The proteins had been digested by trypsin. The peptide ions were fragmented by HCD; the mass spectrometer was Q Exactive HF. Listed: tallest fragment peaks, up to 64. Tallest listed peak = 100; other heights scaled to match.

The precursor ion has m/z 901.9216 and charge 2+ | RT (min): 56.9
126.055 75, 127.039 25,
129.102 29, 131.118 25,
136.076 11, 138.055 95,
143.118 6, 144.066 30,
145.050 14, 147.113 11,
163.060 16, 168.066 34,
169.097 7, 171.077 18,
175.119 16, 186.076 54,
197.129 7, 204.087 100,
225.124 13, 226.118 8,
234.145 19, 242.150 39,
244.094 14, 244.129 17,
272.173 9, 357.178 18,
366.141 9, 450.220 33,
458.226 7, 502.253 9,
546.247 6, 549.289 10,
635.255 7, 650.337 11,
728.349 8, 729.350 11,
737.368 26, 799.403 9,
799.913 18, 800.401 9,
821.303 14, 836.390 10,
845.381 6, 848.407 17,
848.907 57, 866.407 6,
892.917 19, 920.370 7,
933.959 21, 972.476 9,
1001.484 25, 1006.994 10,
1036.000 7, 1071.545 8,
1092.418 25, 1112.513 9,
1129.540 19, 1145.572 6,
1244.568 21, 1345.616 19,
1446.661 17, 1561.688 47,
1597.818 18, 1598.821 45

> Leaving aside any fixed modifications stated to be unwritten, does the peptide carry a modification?
No.

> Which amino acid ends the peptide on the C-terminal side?
Lysine, i.e. K.

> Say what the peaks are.
- 147.113: y1 +K
- 234.145: y2 +S
- 450.220: y4 +SE
- 549.289: y5 +V
- 650.337: y6 +T
- 737.368: y7 +S
- 1001.484: y9 +TY
- 1129.540: y10 +Q
- 1244.568: y11 +D
- 1345.616: y12 +T
- 1446.661: y13 +T
- 1561.688: y14 +D
- 845.381: y15(2+) +Q
- 242.150: b2 +IQ
- 357.178: b3 +D
- 458.226: b4 +T
- 129.102: y1-H2O
- 1112.513: y10-NH3
- 225.124: b2-NH3
- 892.917: precursor-H2O(2+)
- 136.076: immonium Y

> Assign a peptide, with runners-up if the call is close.
- IQDTTDQTYSTVSESK (prob. 99%)
Another precursor seems to contribute: KYNPQQDDM(ox)DSDGVGDVC(cam)DNC(cam)PR, 3+, precursor 901.03. Ions: y1 175.119, y2 272.173, y4 546.247, y6 821.303, y7 920.370, y9 1092.418